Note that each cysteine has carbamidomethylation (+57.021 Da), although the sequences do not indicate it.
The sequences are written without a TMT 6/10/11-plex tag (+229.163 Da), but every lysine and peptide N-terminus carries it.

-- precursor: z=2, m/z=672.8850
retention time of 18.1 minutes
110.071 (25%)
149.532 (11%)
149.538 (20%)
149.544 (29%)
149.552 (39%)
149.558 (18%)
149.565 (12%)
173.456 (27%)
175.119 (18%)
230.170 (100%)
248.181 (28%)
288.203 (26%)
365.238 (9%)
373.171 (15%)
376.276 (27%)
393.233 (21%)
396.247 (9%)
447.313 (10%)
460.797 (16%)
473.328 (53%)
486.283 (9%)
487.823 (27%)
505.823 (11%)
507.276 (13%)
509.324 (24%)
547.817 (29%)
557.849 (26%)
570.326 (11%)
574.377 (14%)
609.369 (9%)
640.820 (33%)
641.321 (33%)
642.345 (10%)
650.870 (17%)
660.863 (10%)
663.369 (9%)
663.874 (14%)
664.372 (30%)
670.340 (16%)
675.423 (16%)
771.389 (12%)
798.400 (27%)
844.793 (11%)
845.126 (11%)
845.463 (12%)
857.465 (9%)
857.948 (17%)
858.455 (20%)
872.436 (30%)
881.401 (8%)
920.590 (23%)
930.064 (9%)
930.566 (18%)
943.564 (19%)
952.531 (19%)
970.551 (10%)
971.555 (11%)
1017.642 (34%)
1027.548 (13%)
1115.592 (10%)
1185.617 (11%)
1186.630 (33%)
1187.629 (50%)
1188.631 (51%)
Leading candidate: YNYTTPK - 0.99
Modifications: only the fixed ones | Elemental formula: C57[13C]8H99N11[15N]2O17 | Precursor mass error: +4.7 ppm | Backbone bonds with an ion: 6 of 6
Ion assignments:
110.071 (25%) unknown
149.532 (11%) unknown
149.538 (20%) unknown
149.544 (29%) unknown
149.552 (39%) unknown
149.558 (18%) unknown
149.565 (12%) unknown
173.456 (27%) unknown
175.119 (18%) unknown
230.170 (100%) intact tag
248.181 (28%) unknown
288.203 (26%) unknown
365.238 (9%) a1
373.171 (15%) unknown
376.276 (27%) y1
393.233 (21%) b1
396.247 (9%) unknown
447.313 (10%) unknown
460.797 (16%) unknown
473.328 (53%) y2
486.283 (9%) unknown
487.823 (27%) unknown
505.823 (11%) unknown
507.276 (13%) b2
509.324 (24%) unknown
547.817 (29%) unknown
557.849 (26%) unknown
570.326 (11%) unknown
574.377 (14%) y3
609.369 (9%) unknown
640.820 (33%) unknown
641.321 (33%) unknown
642.345 (10%) a3
650.870 (17%) unknown
660.863 (10%) unknown
663.369 (9%) unknown
663.874 (14%) precursor-H2O++
664.372 (30%) precursor-NH3++
670.340 (16%) b3
675.423 (16%) y4
771.389 (12%) b4
798.400 (27%) unknown
844.793 (11%) unknown
845.126 (11%) unknown
845.463 (12%) unknown
857.465 (9%) unknown
857.948 (17%) unknown
858.455 (20%) unknown
872.436 (30%) b5
881.401 (8%) unknown
920.590 (23%) unknown
930.064 (9%) unknown
930.566 (18%) unknown
943.564 (19%) unknown
952.531 (19%) y6
970.551 (10%) unknown
971.555 (11%) unknown
1017.642 (34%) unknown
1027.548 (13%) unknown
1115.592 (10%) unknown
1185.617 (11%) unknown
1186.630 (33%) unknown
1187.629 (50%) unknown
1188.631 (51%) unknown

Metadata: Origin (species): Homo sapiens. Recorded for this sample: material: sperm from semen; clinical group: normal. The peptides come from proteins digested with trypsin. Peptides were fragmented with HCD and the spectra were recorded on Orbitrap Fusion.